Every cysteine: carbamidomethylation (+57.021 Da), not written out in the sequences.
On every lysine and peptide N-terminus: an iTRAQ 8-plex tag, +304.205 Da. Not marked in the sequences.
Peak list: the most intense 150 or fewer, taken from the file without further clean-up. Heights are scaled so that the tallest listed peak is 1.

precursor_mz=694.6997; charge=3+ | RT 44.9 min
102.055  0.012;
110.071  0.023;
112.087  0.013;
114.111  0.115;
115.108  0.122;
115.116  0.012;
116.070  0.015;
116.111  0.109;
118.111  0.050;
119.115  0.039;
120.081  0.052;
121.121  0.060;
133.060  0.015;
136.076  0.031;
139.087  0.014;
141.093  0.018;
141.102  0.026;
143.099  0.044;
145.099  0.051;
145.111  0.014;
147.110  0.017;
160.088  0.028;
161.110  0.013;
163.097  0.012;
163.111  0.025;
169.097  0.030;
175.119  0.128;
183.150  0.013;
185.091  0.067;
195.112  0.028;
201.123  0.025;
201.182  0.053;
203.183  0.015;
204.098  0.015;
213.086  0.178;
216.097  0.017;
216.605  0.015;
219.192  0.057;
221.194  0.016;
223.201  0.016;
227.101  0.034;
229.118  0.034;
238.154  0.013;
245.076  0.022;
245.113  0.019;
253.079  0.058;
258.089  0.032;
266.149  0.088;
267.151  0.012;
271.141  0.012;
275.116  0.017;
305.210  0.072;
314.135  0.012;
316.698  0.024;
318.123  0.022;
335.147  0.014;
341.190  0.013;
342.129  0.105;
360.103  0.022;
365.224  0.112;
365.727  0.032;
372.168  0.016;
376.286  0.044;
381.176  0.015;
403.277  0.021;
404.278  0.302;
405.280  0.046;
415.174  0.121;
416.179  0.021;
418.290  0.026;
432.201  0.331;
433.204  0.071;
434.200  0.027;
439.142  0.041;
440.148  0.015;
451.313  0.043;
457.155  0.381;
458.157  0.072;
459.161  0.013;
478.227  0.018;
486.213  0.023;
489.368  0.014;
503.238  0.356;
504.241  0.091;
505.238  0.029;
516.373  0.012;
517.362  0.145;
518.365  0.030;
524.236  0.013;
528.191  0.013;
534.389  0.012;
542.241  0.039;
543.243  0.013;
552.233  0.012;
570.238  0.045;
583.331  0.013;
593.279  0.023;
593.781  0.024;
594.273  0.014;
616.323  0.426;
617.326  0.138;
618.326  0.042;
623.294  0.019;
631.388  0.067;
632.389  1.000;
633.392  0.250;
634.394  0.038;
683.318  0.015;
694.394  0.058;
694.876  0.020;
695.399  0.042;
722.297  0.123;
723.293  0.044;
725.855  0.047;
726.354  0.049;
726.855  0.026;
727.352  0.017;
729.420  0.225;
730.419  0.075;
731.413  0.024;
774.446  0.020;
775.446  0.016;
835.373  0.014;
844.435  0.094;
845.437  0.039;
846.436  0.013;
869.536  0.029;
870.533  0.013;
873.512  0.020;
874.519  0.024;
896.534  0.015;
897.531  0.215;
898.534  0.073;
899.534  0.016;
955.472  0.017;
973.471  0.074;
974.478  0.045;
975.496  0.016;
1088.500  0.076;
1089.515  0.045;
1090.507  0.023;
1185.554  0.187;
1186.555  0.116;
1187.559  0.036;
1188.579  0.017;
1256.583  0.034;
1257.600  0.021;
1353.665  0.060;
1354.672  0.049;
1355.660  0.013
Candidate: VIDPPAPDEDILAPCR
ID confidence: 0.99
Error: +0.1 ppm; Share of listed intensity explained: 76%; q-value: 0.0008; Observed mass: 2081.077 Da; Stretches of unproven order: none
What each peak is: b3 632.389; y5 616.323; int. PDED 457.155; y4 503.238; y3 432.201; b1 404.278; b3 M+1 633.392; b6 897.531; y10 1185.554; int. DP 213.086; b2 517.362; y5 M+1 617.326; y1 175.119; tag reporter 115.108; y3-NH3 415.174; y10 M+1 1186.555; tag reporter 114.111; tag reporter 116.111; int. PDE 342.129; y7 844.435; y4 M+1 504.241; int. PPA 266.149; y9 1088.500; y8 973.471; b6 M+1 898.534; tag ion 305.210; int. PDED M+1 458.157; y3 M+1 433.204; int. DP-CO 185.091; b10 1353.665; tag reporter 121.121; tag reporter 118.111; b10 M+1 1354.672; y13++ M+1 726.354; y13++ 725.855; b1 M+1 405.280; int. PDEDI 570.238; y8 M+1 974.478; a1 376.286; y5 M+2 618.326; y7 M+1 845.437; tag reporter 119.115; b3 M+2 634.394; y10 M+2 1187.559; int. ID 229.118; y11 1256.583; int. PC 258.089; int. PA 169.097; b2 M+1 518.365; a6 869.536; int. PP 195.112; int. PA-CO 141.102; y13++ M+2 726.855; int. ID-CO 201.123; y10++ M+1 593.781; y4-NH3 486.213; y10++ 593.279; int. DE 245.076; int. DED 360.103; y2-NH3 318.123; y3-NH3 M+1 416.179; y8-H2O++ 478.227; y8-H2O 955.472; y13++ M+3 727.352; b6 M+2 899.534; int. PDEDIL 683.318; int. DPPA 381.176; y3++ 216.605; a2 489.368; y2 335.147; y7 M+2 846.436; int. PDED M+2 459.161; a6 M+1 870.533; Imm-R-NH3 112.087; int. PPA M+1 267.151; Imm-E 102.055; tag reporter 115.116

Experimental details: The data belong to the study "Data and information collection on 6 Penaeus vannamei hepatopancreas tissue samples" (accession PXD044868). The origin of the sample is Penaeus vannamei. The peptides come from proteins digested with trypsin. Measured on Q Exactive HF.